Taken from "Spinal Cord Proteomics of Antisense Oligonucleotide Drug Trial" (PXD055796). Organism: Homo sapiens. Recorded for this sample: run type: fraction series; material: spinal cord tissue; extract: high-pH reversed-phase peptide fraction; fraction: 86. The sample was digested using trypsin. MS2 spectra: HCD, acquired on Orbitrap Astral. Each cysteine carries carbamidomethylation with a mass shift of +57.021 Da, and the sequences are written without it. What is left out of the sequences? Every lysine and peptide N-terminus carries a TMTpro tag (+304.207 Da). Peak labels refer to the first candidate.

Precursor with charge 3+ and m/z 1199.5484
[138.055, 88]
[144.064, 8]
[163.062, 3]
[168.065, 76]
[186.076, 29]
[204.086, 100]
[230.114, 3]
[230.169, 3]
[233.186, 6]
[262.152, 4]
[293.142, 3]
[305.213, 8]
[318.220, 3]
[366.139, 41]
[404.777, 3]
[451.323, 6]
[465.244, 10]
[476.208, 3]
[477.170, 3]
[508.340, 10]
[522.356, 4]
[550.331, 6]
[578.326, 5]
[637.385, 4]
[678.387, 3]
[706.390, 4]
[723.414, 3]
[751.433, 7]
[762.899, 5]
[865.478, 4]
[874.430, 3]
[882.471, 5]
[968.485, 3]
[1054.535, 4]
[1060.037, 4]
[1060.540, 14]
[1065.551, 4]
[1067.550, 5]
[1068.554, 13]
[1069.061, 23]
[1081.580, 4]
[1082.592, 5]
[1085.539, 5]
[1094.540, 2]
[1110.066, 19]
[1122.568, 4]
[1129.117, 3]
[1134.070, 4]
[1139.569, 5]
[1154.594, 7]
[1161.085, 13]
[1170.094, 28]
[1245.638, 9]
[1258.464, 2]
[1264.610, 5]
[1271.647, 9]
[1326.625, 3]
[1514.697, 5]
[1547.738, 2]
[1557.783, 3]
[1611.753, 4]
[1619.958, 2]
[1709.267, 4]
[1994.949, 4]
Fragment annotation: {"y1": 451.32, "y2": 508.34, "y4": 751.43, "y5": 882.47, "y7": 1082.59, "y8": 1245.64, "b1": 465.24, "b2": 578.33, "b3": 706.39, "b6": 1054.54, "y7-NH3": 1065.55, "b5-NH3": 874.43, "b11-NH3": 1611.75, "a2": 550.33, "a3": 678.39, "HexNAc fragment oxonium": 138.06, "HexNAc fragment oxonium": 144.06, "HexNAc-2H2O oxonium": 168.07, "HexNAc-H2O oxonium": 186.08, "HexNAc oxonium": 204.09, "HexHexNAc oxonium": 366.14, "Y0++": 1068.55, "Y1++": 1170.09, "Y2++": 1271.65, "Y5++": 1514.70, "intact tag": 305.21, "Y0++ isotope": 1069.06}
Best match: CIQAN[Glycan:HexNAc4Hex4]YSLMENGK
P(correct): 0.90
PTMs: an N-glycan of composition HexNAc4Hex4 on N5; Formula: C135[13C]14H244N24[15N]4O68S2; Theoretical neutral mass: 3595.6288 Da; Bonds covered: 9 of 12; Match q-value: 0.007; Protein's organism: Homo sapiens; Precursor neutral mass: 3595.623 Da